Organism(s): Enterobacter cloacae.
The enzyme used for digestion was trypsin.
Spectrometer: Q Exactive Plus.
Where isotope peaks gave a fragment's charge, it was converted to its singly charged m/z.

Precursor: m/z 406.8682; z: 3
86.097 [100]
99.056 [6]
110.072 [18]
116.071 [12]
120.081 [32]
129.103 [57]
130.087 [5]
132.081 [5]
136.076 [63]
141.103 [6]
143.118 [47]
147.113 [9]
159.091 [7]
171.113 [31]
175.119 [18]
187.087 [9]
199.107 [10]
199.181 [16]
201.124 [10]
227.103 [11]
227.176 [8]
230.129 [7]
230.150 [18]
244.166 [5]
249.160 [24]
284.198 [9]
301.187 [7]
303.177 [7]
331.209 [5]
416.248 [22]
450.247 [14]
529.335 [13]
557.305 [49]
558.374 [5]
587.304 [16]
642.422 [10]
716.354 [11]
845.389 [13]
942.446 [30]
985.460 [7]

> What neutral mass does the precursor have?
The value is 1217.583 Da, the product of (m/z − 1.00728) and 3.

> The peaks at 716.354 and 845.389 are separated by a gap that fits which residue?
The peaks are 129.035 apart, matching glutamate (E) with residue mass 129.043.

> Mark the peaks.
imm L/I at 86.10; imm H at 110.07; imm F at 120.08; imm Y at 136.08; y_1 at 175.12; internal PE-CO at 199.11; internal PE at 227.10; a_2 at 249.16; y_3 at 303.18; y_4 at 450.25; y_5 at 587.30; y_6 at 716.35; y_7 at 845.39; y_8 at 942.45

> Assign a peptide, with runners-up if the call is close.
YLPEEHFAGR - 0.99